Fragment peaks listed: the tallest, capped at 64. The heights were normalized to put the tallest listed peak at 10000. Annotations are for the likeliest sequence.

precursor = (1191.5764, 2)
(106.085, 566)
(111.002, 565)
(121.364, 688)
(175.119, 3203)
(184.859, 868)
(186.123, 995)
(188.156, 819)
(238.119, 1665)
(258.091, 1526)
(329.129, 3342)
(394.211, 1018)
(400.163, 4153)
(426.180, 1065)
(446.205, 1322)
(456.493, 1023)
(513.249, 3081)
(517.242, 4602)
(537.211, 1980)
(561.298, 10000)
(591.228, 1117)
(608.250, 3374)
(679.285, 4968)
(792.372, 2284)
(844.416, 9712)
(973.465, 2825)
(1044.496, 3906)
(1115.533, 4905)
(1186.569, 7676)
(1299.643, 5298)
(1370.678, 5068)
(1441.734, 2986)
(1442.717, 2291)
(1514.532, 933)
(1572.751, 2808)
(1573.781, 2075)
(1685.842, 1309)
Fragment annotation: 175.119 = y1, 561.298 = y5, 844.416 = y8, 973.465 = y9, 1044.496 = y10, 1115.533 = y11, 1186.569 = y12, 1299.643 = y13, 1370.678 = y14, 1441.734 = y15, 1572.751 = y16, 1685.842 = y17, 537.211 = b5-H2O, 608.250 = b6-H2O, 679.285 = b7-H2O, 792.372 = b8-H2O, 258.091 = PC[Carbamidomethyl] internal, 329.129 = APC[Carbamidomethyl] internal, 400.163 = APC[Carbamidomethyl]A internal, 426.180 = PAPC[Carbamidomethyl] internal, 513.249 = PC[Carbamidomethyl]AAL internal
Matches:
1. EPAPC[Carbamidomethyl]AALMAALAAAEPADSGLER [99%]
PTMs: carbamidomethylation on C5 | Formula: C100H164N28O35S2 | Calculated mass: 2381.1355 Da | Error: +1.1 ppm | Matched intensity: 81% | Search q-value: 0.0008 | Neutral mass: 2381.138 Da

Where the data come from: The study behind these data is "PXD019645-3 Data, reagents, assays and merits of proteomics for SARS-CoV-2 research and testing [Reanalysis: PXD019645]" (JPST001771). Proteolysis: trypsin. Mass spectrometer used: Orbitrap Fusion Lumos.